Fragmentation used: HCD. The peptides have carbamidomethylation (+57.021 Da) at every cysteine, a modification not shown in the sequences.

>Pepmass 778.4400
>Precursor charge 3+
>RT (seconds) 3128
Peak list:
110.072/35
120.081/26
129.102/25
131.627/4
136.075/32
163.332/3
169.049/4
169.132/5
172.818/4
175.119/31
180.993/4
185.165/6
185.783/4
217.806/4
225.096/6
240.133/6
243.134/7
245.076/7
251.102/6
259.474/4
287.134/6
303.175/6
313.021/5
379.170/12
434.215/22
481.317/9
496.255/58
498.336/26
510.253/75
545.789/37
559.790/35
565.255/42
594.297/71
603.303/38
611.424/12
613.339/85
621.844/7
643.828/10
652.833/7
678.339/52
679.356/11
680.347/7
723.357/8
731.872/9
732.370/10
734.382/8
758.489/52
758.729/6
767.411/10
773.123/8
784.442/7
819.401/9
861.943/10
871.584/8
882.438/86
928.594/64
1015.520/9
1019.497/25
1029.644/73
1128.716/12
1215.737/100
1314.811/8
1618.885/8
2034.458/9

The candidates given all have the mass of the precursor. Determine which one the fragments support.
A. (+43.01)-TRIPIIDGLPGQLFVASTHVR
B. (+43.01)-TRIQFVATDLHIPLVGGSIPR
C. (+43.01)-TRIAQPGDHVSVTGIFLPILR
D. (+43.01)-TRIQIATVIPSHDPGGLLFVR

C fits best. Looking at matched b and y ions, we get 1 for A, 1 for B, 20 for C and 1 for D.

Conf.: 99%
Labelled peaks: {"y1": 175.119, "y4": 498.336, "y5": 611.424, "y6": 758.489, "y7": 871.584, "y8": 928.594, "y9": 1029.644, "y10": 1128.716, "y11": 1215.737, "y12": 1314.811, "b5": 613.339, "b7": 767.411, "b8": 882.438, "b9": 1019.497, "b9 2+": 510.253, "b10 2+": 559.790, "b11 2+": 603.303, "b12 2+": 652.833, "b14 2+": 731.872, "b16 2+": 861.943, "y4-NH3": 481.317, "b11-H2O 2+": 594.297, "b12-H2O 2+": 643.828, "b14-NH3 2+": 723.357, "H immonium": 110.072, "F immonium": 120.081, "b14 2+ isotope": 732.370}